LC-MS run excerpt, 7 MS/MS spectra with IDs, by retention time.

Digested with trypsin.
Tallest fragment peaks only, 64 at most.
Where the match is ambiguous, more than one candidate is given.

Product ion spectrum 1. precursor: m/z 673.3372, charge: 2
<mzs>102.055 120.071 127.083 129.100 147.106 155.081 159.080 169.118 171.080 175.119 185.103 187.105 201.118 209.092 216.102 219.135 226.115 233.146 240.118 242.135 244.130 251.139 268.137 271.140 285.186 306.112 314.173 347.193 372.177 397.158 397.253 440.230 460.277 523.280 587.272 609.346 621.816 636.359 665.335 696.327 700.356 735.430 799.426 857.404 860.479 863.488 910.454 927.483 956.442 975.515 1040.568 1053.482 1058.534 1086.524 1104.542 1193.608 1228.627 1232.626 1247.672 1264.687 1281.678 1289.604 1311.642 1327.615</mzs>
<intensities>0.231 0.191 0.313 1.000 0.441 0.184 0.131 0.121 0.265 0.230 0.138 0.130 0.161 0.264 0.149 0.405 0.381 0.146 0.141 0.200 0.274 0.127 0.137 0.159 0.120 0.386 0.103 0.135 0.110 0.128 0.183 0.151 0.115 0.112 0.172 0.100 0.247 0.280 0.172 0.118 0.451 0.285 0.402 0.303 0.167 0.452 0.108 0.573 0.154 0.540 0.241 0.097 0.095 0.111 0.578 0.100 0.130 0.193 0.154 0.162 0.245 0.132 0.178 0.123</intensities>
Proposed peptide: SAM(ox)IQVLM(ox)AGHR
Estimated confidence: 0.99
Chemical formula: C55H96N18O17S2
Calculated monoisotopic mass: 1344.6642 Da
Bonds covered: 6 of 11
Peak assignments:
- 927.483: y8+
- 863.488: y8-CH4SO+
- 700.356: y6+
- 799.426: y7+
- 306.112: b3+
- 735.430: y7-CH4SO+
- 636.359: y6-CH4SO+
- 1040.568: y9+
- 175.119: y1+
- 587.272: y5+
- 910.454: y8-NH3+

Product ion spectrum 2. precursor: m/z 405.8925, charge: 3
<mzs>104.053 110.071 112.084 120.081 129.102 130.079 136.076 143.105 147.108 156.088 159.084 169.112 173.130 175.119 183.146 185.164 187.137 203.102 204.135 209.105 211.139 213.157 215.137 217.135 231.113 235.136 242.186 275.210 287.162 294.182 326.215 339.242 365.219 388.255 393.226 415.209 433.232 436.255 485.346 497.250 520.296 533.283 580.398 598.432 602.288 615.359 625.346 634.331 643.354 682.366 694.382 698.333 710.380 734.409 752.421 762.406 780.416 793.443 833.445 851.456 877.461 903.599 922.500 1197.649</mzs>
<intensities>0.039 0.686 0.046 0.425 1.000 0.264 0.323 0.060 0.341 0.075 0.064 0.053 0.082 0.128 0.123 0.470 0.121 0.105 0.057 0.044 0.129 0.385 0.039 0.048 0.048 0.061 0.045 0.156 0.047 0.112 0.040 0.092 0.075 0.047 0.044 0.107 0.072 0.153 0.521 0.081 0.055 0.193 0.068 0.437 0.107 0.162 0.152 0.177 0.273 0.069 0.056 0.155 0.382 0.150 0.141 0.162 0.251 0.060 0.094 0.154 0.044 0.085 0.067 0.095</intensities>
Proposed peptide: EFRPLHAAFK
Estimated confidence: 0.90
Chemical formula: C58H86N16O13
Calculated monoisotopic mass: 1214.6560 Da
Bonds covered: 4 of 9
Peak assignments:
- 129.102: y1-H2O+
- 110.071: imm(H)
- 120.081: imm(F)
- 643.354: b5+
- 780.416: b6+
- 762.406: b6-H2O+
- 615.359: a5+
- 851.456: b7+
- 436.255: y4+
- 625.346: b5-H2O+
- 752.421: a6+
- 294.182: y2+
- 415.209: b3-H2O+
- 833.445: b7-H2O+
- 365.219: y3+
- 922.500: b8+
- 287.162: y5++
- 393.226: internal LHAA

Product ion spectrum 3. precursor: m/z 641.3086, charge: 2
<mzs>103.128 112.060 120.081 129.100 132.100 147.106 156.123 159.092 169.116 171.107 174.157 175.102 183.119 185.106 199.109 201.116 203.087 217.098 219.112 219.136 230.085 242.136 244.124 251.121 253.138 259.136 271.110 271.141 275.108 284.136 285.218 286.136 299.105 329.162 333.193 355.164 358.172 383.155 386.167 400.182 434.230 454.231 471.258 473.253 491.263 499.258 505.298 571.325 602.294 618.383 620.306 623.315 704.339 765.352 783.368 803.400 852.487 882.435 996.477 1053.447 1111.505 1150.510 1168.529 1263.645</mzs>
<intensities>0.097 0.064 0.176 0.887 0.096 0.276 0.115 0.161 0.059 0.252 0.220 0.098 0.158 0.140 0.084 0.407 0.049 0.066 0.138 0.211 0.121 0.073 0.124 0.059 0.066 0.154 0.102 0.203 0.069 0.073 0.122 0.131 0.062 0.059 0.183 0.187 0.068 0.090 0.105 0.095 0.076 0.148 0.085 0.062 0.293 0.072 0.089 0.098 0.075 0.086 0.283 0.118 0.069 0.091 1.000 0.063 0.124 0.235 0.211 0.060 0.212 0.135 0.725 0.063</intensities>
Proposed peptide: IGDNVYEGTWK
Estimated confidence: 0.99
Chemical formula: C58H84N14O19
Calculated monoisotopic mass: 1280.6037 Da
Bonds covered: 8 of 10
Peak assignments:
- 783.368: y6+
- 1168.529: y10+
- 491.263: y4+
- 620.306: y5+
- 882.435: y7+
- 1111.505: y9+
- 996.477: y8+
- 333.193: y2+
- 159.092: imm(W)
- 1150.510: y10-H2O+
- 286.136: b3+
- 386.167: internal GDNV
- 400.182: b4+
- 765.352: y6-H2O+
- 383.155: b4-NH3+
- 602.294: y5-H2O+
- 473.253: y4-H2O+

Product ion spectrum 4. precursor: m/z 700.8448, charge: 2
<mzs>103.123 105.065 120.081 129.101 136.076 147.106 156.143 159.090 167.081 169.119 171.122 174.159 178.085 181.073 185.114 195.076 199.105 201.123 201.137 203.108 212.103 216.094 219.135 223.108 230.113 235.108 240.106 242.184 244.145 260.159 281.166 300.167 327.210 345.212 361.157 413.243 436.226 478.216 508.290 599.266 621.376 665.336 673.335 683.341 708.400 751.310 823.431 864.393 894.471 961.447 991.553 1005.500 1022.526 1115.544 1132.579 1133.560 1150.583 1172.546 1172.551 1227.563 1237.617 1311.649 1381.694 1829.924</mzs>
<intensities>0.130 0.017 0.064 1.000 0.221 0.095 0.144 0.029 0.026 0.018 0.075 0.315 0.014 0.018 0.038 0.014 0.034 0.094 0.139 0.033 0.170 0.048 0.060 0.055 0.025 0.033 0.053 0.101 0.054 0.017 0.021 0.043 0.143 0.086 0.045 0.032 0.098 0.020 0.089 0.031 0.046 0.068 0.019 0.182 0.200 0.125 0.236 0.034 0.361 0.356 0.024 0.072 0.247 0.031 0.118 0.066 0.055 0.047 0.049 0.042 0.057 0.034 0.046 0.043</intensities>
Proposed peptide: YSQQADSLYGLR
Estimated confidence: 0.99
Chemical formula: C61H93N17O21
Calculated monoisotopic mass: 1399.6732 Da
Bonds covered: 8 of 11
Peak assignments:
- 894.471: y8+
- 1022.526: y9+
- 823.431: y7+
- 136.076: imm(Y)
- 708.400: y6+
- 1132.579: y10-H2O+
- 508.290: y4+
- 1005.500: y9-NH3+
- 1133.560: y10-NH3+
- 1237.617: y11+
- 1150.583: y10+
- 223.108: a2+
- 621.376: y5+

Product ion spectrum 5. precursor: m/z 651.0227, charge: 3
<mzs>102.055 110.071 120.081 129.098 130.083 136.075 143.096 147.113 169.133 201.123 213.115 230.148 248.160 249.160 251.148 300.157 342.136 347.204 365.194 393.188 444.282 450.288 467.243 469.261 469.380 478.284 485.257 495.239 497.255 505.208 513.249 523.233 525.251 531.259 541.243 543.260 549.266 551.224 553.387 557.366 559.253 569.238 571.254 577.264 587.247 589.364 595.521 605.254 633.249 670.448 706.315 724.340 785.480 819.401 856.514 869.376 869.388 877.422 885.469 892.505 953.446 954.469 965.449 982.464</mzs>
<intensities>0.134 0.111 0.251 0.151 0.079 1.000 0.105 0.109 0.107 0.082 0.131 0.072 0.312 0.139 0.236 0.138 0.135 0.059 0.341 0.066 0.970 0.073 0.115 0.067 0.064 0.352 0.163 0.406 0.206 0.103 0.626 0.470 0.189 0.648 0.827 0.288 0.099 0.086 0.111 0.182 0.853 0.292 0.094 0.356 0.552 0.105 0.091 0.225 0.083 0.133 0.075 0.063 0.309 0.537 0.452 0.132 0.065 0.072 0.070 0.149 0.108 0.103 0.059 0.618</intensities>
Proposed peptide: LHNIPDEYLADLLPVTK
Estimated confidence: 0.99
Chemical formula: C90H143N21O27
Calculated monoisotopic mass: 1950.0462 Da
Bonds covered: 11 of 16
Peak assignments:
- 136.075: imm(Y)
- 444.282: y4+
- 982.464: b8+
- 819.401: b7+
- 856.514: y8+
- 365.194: b3+
- 248.160: y2+
- 785.480: y7+
- 251.148: b2+
- 557.366: y5+
- 300.157: internal LAD
- 102.055: imm(E)
- 670.448: y6+
- 110.071: imm(H)
- 147.113: y1+
- 954.469: a8+
- 230.148: y2-H2O+

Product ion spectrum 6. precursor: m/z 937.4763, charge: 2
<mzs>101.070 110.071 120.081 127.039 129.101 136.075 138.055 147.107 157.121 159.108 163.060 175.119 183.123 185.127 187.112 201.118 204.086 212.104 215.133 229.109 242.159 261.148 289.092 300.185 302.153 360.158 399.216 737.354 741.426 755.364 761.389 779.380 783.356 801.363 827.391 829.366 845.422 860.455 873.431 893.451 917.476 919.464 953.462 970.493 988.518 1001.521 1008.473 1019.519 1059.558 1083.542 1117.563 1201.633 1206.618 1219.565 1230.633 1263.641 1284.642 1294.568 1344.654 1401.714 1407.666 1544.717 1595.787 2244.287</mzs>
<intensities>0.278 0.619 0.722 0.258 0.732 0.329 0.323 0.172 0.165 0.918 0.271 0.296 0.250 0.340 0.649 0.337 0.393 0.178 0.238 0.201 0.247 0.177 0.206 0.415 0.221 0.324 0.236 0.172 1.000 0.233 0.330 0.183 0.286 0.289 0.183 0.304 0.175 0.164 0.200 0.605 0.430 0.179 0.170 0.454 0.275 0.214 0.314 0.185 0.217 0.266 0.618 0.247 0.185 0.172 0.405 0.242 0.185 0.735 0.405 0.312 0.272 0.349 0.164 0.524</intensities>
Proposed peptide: MLDLGNLFNDPELVQR
Estimated confidence: 0.90
Chemical formula: C82H132N22O26S
Calculated monoisotopic mass: 1872.9404 Da
Bonds covered: 6 of 15
Peak assignments:
- 741.426: y6+
- 120.081: imm(F)
- 1117.563: y9+
- 970.493: y8+
- 360.158: b3+
- 1401.714: y12+
- 175.119: y1+
- 101.070: imm(Q)
- 953.462: y8-NH3+

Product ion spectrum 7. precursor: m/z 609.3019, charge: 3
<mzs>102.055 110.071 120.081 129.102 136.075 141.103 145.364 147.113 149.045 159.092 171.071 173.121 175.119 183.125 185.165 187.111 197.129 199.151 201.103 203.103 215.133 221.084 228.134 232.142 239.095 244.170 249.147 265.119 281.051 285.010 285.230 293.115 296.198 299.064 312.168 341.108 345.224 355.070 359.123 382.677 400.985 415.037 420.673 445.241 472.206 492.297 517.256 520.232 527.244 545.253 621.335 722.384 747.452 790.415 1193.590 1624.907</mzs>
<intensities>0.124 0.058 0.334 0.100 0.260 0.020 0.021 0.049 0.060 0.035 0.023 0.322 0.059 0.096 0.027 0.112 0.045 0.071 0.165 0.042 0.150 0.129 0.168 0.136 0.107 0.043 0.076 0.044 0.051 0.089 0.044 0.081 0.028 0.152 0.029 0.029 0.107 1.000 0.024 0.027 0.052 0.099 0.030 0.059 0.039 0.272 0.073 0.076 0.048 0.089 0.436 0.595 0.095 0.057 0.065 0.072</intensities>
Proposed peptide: GGLYEIEDNLTEFLGR
Estimated confidence: 0.99
Chemical formula: C81H124N20O28
Calculated monoisotopic mass: 1824.8894 Da
Bonds covered: 8 of 15
Peak assignments:
- 722.384: y6+
- 621.335: y5+
- 120.081: imm(F)
- 492.297: y4+
- 136.075: imm(Y)
- 228.134: b3+
- 232.142: y2+
- 102.055: imm(E)
- 345.224: y3+
- 1193.590: y10+
- 175.119: y1+
- 472.206: internal IEDN
- 341.108: internal EDN-H2O
- 359.123: internal EDN